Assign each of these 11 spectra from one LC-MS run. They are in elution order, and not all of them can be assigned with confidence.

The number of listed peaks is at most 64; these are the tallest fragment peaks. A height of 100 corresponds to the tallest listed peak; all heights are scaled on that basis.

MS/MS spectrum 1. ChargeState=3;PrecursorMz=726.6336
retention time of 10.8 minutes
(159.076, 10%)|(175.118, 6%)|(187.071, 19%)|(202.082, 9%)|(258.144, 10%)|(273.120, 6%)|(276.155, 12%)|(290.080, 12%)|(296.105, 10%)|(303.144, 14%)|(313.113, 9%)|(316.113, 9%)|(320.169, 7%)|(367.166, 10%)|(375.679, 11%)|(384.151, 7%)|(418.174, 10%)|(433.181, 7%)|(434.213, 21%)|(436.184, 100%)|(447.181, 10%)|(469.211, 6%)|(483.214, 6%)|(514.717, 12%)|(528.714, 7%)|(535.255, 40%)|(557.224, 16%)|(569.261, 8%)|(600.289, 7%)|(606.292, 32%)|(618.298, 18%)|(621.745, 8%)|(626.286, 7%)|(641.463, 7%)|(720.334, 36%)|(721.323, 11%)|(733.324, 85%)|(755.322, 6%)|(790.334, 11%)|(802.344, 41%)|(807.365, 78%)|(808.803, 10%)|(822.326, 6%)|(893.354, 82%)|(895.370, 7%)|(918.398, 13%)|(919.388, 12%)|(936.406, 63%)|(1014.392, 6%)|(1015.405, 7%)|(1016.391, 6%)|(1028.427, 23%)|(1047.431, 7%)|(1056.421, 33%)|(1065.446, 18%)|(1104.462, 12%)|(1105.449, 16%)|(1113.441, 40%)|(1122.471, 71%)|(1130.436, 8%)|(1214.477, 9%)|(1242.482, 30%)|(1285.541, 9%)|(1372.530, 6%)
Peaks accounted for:
276.16: y2
436.18: y3
535.26: y4
606.29: y5
720.33: y6
807.37: y7
936.41: y8
1065.45: y9
1122.47: y10
1285.54: y11
320.17: b2
434.21: b3
618.30: b5
733.32: b6
367.17: b6++
893.35: b7
447.18: b7++
1056.42: b8
528.71: b8++
1113.44: b9
557.22: b9++
1242.48: b10
621.75: b10++
822.33: b14++
1016.39: b17++
258.14: y2-H2O
418.17: y3-H2O
790.33: y7-NH3
918.40: y8-H2O
919.39: y8-NH3
1047.43: y9-H2O
1104.46: y10-H2O
1105.45: y10-NH3
303.14: b2-NH3
600.29: b5-H2O
1028.43: a8
159.08: int. GE-CO
187.07: int. GE
202.08: int. SN
273.12: int. SNA
290.08: int. C(+57.02)E
316.11: int. GEE
Peptide matches:
  YRNPSN(+0.98)C(+57.02)YGEESNAVC(+57.02)EK, 99%
Calculated monoisotopic mass: 2176.8790 Da
Protein match: Alpha-2-macroglobulin (A2M, Q7SIH1)
Position in protein: 272-289

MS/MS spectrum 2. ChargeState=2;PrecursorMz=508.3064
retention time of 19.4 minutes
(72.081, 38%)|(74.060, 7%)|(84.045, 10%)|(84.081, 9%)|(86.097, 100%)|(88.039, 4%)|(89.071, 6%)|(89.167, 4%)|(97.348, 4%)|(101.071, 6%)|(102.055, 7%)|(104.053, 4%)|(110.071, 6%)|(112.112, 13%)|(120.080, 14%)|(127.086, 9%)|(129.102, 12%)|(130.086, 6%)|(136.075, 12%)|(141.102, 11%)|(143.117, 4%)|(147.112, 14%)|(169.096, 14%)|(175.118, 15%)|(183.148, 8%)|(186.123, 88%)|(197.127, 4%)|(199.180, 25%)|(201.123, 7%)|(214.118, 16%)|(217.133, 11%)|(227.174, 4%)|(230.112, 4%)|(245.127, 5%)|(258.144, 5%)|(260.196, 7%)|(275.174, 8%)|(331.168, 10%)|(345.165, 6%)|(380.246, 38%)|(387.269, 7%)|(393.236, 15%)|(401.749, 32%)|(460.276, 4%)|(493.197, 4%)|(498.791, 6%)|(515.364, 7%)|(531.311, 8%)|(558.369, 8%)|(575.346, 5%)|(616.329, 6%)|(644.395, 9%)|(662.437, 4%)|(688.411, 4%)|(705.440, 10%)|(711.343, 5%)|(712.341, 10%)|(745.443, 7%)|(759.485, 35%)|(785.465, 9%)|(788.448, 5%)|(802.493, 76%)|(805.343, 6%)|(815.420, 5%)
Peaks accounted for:
175.12: y1
387.27: y3
558.37: y4
705.44: y5
802.49: y6
401.75: y6++
214.12: b2
688.41: y5-NH3
785.47: y6-NH3
393.24: y6-NH3++
186.12: a2
197.13: int. VP
217.13: int. PF-CO
245.13: int. PF
72.08: imm(V)
86.10: imm(L/I)
120.08: imm(F)
Peptide matches:
  NVPFK(+43.01)IVR, 85%
Calculated monoisotopic mass: 1014.5974 Da

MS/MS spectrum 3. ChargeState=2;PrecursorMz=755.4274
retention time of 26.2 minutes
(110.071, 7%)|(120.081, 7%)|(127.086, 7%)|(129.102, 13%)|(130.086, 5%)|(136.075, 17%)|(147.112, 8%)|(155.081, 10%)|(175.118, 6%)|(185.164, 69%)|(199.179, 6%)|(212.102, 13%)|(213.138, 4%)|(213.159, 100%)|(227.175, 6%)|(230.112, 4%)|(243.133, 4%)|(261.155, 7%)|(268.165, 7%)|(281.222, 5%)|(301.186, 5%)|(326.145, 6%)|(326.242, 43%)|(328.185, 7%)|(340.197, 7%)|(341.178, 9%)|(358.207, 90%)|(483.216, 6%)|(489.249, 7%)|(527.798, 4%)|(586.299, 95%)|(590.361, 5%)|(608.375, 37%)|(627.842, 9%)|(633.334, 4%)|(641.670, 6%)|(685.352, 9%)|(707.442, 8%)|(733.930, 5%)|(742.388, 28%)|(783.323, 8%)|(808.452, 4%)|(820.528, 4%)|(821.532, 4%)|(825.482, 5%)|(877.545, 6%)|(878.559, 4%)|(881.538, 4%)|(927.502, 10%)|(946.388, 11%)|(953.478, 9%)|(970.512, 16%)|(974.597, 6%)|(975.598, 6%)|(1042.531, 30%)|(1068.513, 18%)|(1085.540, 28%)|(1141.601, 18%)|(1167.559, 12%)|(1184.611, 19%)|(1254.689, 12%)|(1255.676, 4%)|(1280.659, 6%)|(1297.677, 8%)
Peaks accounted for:
147.11: y1
261.16: y2
358.21: y3
489.25: y4
586.30: y5
742.39: y7
970.51: y9
1085.54: y10
1184.61: y11
1297.68: y12
213.16: b2
326.24: b3
825.48: b8
129.10: y1-H2O
130.09: y1-NH3
340.20: y3-H2O
341.18: y3-NH3
953.48: y9-NH3
1068.51: y10-NH3
1280.66: y12-NH3
808.45: b8-NH3
185.16: a2
199.18: int. LL-CO
212.10: int. PN
227.18: int. LL
328.19: int. LVD
Peptide matches:
  VLLVDGK(+43.01)GVPMPNK, 90%
Calculated monoisotopic mass: 1508.8385 Da
Protein match: Alpha-2-macroglobulin (A2M, Q7SIH1)
Position in protein: 369-382

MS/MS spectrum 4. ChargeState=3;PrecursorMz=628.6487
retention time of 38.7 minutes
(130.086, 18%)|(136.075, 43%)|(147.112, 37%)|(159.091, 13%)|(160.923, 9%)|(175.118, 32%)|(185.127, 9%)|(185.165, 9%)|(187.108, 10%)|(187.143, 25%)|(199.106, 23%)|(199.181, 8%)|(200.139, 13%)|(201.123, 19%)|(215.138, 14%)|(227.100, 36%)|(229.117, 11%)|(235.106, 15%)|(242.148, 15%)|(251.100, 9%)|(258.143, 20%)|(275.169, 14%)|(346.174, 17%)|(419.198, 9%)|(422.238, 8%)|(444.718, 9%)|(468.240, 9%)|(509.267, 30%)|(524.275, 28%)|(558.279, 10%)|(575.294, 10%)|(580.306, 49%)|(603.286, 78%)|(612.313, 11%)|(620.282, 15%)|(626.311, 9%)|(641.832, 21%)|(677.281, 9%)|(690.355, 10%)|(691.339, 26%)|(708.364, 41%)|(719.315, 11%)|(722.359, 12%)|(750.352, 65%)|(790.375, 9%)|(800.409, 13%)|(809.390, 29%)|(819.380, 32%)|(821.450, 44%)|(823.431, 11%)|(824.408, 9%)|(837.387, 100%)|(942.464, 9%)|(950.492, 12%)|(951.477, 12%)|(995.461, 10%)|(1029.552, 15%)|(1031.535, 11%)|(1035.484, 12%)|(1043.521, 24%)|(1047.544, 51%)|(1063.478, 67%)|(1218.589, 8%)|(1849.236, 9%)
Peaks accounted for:
147.11: y1
275.17: y2
422.24: y3
509.27: y4
580.31: y5
708.36: y6
821.45: y7
950.49: y8
1047.54: y9
524.28: y9++
603.29: b5
750.35: b6
837.39: b7
419.20: b7++
1063.48: b9
130.09: y1-NH3
258.14: y2-NH3
690.36: y6-H2O
691.34: y6-NH3
346.17: y6-NH3++
819.38: b7-H2O
575.29: a5
722.36: a6
809.39: a7
1035.48: a9
942.46: prec++
199.11: int. PE-CO
227.10: int. PE
235.11: int. FS
242.15: int. LQ
468.24: int. PELQ
626.31: int. PELQAS
Peptide matches:
  (+26.02)-RFGSEFSPELQASFQK, 70%

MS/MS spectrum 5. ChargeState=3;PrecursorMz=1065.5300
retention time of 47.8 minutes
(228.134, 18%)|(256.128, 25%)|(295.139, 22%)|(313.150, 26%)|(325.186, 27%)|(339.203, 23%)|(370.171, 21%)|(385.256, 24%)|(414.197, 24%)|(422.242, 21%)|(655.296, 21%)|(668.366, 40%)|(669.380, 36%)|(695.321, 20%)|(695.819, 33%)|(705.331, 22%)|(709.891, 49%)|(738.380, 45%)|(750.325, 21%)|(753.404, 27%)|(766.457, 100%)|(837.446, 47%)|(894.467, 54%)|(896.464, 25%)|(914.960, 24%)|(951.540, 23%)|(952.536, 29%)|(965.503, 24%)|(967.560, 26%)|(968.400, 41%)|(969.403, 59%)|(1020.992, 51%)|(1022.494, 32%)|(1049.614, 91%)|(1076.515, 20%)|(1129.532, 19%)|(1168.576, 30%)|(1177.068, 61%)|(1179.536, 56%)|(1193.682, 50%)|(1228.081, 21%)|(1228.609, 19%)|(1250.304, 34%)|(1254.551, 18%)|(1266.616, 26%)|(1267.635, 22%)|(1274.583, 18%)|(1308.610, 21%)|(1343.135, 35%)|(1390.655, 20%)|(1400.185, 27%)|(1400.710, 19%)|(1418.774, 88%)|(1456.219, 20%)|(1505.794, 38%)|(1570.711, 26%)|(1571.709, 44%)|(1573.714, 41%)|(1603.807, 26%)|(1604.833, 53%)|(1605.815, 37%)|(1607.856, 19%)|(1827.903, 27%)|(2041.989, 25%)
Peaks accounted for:
385.26: y3
766.46: y8
1049.61: y11
1193.68: y13
1418.77: y16
709.89: y16++
1505.79: y17
753.40: y17++
837.45: y19-H2O++
1267.64: y27-NH3++
1254.55: b12-H2O
1571.71: b15-H2O
228.13: int. GAV
313.15: int. SPGA
325.19: int. GAVP
370.17: int. PGAGS
414.20: int. NIDA
Peptide matches:
  AN(+0.98)NNIDAQETSIMVSVSPGAGSPSVPGGAVPIR as its M+1 isotope, 20%
  ANN(+0.98)NIDAQETSIMVSVSPGAGSPSVPGGAVPIR as its M+1 isotope, 15%
  ANNN(+0.98)IDAQETSIMVSVSPGAGSPSVPGGAVPIR as its M+1 isotope, 10%
  ANNNIDAQ(+0.98)ETSIMVSVSPGAGSPSVPGGAVPIR as its M+1 isotope, 10%

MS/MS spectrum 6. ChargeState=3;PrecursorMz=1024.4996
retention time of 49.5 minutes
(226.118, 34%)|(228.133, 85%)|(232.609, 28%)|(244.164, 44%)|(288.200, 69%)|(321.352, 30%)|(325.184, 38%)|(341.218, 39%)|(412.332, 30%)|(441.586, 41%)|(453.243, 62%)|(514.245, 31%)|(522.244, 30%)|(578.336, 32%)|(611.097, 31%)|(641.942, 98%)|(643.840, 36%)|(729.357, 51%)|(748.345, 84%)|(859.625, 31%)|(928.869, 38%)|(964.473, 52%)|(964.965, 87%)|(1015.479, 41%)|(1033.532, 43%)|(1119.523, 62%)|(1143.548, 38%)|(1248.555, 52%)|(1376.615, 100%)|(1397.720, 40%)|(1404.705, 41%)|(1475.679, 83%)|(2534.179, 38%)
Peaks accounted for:
288.20: y2
748.35: y6
1119.52: y9
1248.56: y10
1376.62: y11
1475.68: y12
964.47: y16++
228.13: b2
729.36: b6
1015.48: b9
1143.55: b10
226.12: int. QP
325.18: int. PQV
453.24: int. QPQV
Peptide matches:
  NLVSWESQAQPQVQVQEEEITEDDLR as its M+1 isotope, 90%
Calculated monoisotopic mass: 3069.4527 Da

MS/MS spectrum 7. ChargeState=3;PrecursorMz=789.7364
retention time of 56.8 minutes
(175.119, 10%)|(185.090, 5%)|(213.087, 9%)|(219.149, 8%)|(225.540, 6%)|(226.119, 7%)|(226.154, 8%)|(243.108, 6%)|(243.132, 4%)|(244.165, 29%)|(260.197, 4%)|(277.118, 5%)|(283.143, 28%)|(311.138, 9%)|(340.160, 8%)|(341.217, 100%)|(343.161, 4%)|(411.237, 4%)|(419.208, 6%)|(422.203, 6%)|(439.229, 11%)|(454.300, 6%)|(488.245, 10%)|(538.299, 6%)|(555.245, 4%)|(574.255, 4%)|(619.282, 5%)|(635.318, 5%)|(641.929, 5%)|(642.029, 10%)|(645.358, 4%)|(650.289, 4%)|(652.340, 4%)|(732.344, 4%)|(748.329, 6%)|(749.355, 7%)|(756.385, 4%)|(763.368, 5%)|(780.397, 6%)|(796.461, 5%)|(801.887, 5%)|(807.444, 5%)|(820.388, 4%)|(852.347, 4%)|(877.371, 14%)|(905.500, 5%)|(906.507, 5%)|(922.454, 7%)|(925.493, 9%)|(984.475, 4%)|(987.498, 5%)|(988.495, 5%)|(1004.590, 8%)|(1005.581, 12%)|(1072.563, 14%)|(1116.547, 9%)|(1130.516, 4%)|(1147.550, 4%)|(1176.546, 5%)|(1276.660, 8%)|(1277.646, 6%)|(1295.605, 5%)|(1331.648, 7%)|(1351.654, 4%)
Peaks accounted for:
244.17: y2
341.22: y3
454.30: y4
796.46: y7
925.49: y8
1072.56: y9
1276.66: y11
311.14: b2
650.29: b6
749.36: b7
1147.55: b11
226.15: y2-H2O
1130.52: b11-NH3
283.14: a2
226.12: int. PAG
243.11: int. NQ
277.12: int. FE
340.16: int. PAGN
343.16: int. ENV
439.23: int. PAGNV
538.30: int. PAGNVV
Peptide matches:
  YFPAGNVVNQGFFEENVLPPK as its M+1 isotope, 98%
Calculated monoisotopic mass: 2365.1743 Da
Protein match: Golgi-associated plant pathogenesis-related protein 1 (CLTA, A0A8C0SKS9)
Position in protein: 355-375

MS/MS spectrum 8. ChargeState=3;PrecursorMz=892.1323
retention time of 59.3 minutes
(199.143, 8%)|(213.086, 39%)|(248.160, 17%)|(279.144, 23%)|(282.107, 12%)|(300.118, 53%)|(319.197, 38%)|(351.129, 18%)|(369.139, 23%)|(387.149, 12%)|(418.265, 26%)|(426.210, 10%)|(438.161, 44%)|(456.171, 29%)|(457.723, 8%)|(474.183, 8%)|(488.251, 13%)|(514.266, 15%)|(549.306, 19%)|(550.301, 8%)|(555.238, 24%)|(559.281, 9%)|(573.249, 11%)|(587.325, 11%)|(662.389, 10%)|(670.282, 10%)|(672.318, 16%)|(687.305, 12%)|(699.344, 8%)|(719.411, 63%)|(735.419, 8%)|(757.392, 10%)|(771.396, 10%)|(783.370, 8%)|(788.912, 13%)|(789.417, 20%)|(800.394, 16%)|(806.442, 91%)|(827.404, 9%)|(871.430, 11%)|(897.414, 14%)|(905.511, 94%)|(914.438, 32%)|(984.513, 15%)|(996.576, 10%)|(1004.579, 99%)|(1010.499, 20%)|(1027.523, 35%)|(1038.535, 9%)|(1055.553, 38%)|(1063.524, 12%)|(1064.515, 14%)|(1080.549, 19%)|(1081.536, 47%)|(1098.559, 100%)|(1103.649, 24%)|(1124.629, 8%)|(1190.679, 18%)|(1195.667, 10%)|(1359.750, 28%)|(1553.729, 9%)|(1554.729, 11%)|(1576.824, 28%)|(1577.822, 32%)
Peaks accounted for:
248.16: y2
319.20: y3
418.27: y4
549.31: y5
662.39: y6
719.41: y7
806.44: y8
905.51: y9
1004.58: y10
1103.65: y11
1190.68: y12
1576.82: y16
788.91: y16++
687.31: b6
800.39: b7
914.44: b8
457.72: b8++
1027.52: b9
514.27: b9++
1098.56: b10
699.34: b13++
789.42: y8-NH3
587.33: y12-NH3++
670.28: b6-NH3
783.37: b7-NH3
897.41: b8-NH3
1010.50: b9-NH3
1080.55: b10-H2O
1081.54: b10-NH3
1553.73: b15-H2O
199.14: int. VV
213.09: int. PD
282.11: int. PDS-H2O
300.12: int. PDS
387.15: int. PDSS
474.18: int. PDSSS
573.25: int. PDSSSV
1554.73: b15-H2O iso1
1577.82: y16 iso1
Peptide matches:
  TGPMK(+43.01)EINLAPDSSSVVVSGLMVATK, 50%
  (+43.01)-TGPMKEINLAPDSSSVVVSGLMVATK, 25%

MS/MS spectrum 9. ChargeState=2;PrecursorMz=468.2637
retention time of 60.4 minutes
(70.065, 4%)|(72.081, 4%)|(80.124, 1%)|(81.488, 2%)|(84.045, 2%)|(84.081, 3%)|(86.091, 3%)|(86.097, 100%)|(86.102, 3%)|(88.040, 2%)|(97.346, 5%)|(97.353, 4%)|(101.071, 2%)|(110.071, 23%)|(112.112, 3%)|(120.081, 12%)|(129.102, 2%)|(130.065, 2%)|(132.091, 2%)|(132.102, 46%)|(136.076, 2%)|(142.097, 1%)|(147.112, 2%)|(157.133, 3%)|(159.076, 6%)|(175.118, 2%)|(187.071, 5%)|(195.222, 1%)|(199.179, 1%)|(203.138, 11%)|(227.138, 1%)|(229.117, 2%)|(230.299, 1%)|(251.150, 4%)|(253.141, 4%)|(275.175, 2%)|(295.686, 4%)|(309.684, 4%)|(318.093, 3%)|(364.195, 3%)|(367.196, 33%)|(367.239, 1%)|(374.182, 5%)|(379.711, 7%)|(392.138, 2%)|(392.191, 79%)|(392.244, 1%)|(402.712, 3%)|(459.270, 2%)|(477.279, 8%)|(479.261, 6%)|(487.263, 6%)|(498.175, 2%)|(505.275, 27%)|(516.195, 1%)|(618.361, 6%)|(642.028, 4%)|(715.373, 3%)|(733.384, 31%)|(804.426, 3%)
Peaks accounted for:
132.10: y1
203.14: y2
392.19: b3
505.28: b4
253.14: b4++
618.36: b5
309.68: b5++
733.38: b6
367.20: b6++
804.43: b7
402.71: b7++
374.18: b3-H2O
487.26: b4-H2O
715.37: b6-H2O
112.11: a1
227.14: a2
364.20: a3
477.28: a4
159.08: int. DA-CO
187.07: int. DA
229.12: int. LD
251.15: int. HI
479.26: int. DHIL
86.10: imm(L/I)
88.04: imm(D)
110.07: imm(H)
Peptide matches:
  (+26.02)-IDHILDAL, 60%

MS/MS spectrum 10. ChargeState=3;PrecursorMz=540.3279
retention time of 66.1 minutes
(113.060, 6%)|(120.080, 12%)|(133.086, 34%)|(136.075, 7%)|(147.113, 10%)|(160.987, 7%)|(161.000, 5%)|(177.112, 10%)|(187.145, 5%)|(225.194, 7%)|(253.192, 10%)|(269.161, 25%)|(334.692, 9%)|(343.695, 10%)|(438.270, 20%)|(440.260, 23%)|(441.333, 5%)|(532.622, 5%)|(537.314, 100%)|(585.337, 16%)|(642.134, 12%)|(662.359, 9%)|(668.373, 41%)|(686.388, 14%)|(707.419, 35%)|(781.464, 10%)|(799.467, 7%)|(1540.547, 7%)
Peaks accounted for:
440.26: y4
537.31: y5
269.16: y5++
707.42: y7
253.19: b2
438.27: b4
585.34: b5
686.39: b6
799.47: b7
668.37: b6-H2O
781.46: b7-H2O
225.19: a2
120.08: imm(F)
Peptide matches:
  (+26.02)-LLGQFTLIGIPPAPR, 90%
Calculated monoisotopic mass: 1617.9606 Da

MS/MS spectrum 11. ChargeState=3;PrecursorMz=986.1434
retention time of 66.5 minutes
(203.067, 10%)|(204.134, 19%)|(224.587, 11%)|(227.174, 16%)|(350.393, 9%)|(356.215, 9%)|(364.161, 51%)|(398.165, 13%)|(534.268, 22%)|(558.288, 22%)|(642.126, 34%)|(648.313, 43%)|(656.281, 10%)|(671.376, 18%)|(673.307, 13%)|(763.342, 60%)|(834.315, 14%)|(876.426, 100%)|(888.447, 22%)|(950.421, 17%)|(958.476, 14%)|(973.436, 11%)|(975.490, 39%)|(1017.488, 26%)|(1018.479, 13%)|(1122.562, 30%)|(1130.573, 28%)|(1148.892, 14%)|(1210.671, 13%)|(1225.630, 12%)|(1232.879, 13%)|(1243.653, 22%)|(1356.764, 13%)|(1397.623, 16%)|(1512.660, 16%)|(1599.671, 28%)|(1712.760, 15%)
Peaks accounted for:
204.13: y2
364.16: y3
534.27: y5
648.31: y6
763.34: y7
876.43: y8
975.49: y9
1122.56: y10
1397.62: y12
1512.66: y13
1599.67: y14
1712.76: y15
888.45: b9
1017.49: b10
1130.57: b11
1243.65: b12
958.48: y9-NH3
203.07: int. DS
227.17: int. LL
671.38: int. PFALEL
Peptide matches:
  VADSSPFALELLLSDDC(+57.02)FVLDNGLC(+57.02)GK as its M+1 isotope, 99%
Calculated monoisotopic mass: 2954.4042 Da

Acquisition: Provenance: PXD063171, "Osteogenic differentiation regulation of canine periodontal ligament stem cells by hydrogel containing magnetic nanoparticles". The sample analysed here came from Canis lupus lupus. Conditions of this sample: material: periodontal ligament stem cells. For digestion, trypsin was used. Measured on Q Exactive.